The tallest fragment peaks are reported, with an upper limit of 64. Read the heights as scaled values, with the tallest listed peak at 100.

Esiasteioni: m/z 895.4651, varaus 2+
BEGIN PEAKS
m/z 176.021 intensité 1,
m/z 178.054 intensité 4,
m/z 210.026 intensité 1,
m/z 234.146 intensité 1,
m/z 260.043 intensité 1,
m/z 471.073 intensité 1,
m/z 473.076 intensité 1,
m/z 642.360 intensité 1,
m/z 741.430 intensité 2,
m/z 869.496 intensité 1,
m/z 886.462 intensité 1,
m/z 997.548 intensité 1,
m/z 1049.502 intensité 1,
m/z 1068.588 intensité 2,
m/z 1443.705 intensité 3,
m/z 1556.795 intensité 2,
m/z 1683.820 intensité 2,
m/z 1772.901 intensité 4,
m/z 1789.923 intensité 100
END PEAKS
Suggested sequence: [Carbamidomethyl]-SRDLLVQQASQC[Carbamidomethyl]LSK
Assignment confidence: 0.20
Could also be: SRD[Carbamidomethyl]LLVQQASQC[Carbamidomethyl]LSK - 0.10
The fragments leave the site open.
Annotation under the best match: {"234.146": "y2", "1049.502": "y9", "642.360": "b5", "741.430": "b6", "869.496": "b7", "997.548": "b8", "1068.588": "b9", "1443.705": "b12", "1556.795": "b13", "886.462": "parent-H2O++", "1789.923": "parent"}

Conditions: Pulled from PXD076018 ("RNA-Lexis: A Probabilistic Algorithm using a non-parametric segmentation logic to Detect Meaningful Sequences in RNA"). The sample under study is from Homo sapiens. Enzymatic digestion was performed using trypsin. Which instrument? Orbitrap Exploris 480. Peaks come from MaxQuant's processed lists, in which most multiply charged fragments are given as 1+.